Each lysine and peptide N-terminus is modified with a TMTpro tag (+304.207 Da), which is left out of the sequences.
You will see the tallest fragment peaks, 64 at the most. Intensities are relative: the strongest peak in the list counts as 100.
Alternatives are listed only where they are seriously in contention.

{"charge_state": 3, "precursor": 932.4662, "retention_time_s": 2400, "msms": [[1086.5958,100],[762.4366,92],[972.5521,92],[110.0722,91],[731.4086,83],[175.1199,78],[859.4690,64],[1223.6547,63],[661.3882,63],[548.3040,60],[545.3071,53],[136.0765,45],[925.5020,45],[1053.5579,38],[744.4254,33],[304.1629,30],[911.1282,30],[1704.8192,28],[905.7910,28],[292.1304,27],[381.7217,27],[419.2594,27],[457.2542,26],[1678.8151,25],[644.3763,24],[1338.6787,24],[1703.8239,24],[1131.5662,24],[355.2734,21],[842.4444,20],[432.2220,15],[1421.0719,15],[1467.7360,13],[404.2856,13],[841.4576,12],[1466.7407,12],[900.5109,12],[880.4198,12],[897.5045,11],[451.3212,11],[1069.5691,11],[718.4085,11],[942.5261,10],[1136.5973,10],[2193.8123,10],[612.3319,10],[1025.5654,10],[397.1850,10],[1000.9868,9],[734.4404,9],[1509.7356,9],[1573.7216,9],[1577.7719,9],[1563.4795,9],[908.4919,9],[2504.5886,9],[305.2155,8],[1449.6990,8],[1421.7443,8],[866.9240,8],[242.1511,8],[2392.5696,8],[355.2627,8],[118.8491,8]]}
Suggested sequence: NELTYQM[Oxidation]EQDHNLQSVLQER - 0.99
Modifications: oxidation on M7
Formula: C111[13C]7H188N32[15N]2O42S
Share of listed intensity explained: 78%
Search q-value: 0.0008
Protein: ATP-dependent RNA helicase A (Dhx9, O70133)
Location: 368-387
Precursor neutral mass: 2794.377 Da
Ion assignments: imm. H 110.0722, imm. Y 136.0765, y1 175.1199, int. LQ 242.1511, int. YQ 292.1304, y2 304.1629, intact tag 305.2155, b1 419.2594, y3 432.2220, y4 545.3071, b2 548.3040, y10(2+) 612.3319, y5 644.3763, b3 661.3882, y6 731.4086, a4 734.4404, b4-H2O 744.4254, b4 762.4366, y7-H2O 841.4576, y7-NH3 842.4444, y7 859.4690, a5 897.5045, precursor-CH4SO(3+) 911.1282, b5 925.5020, y8 972.5521, a6 1025.5654, b6 1053.5579, y9-NH3 1069.5691, y9 1086.5958, b7-CH4SO 1136.5973, y10 1223.6547, y11 1338.6787, y12 1466.7407, y12 13C 1467.7360, y13-H2O 1577.7719, y14-CH4SO 1678.8151

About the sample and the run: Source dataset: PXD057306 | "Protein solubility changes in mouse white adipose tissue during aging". The sample was taken from Mus musculus. Sample conditions: run type: fraction series; material: white adipose tissue; fraction: basic pH reverse phase fraction 26. Proteolytic enzyme: trypsin. Fragmentation by HCD; spectra measured on Q Exactive HF.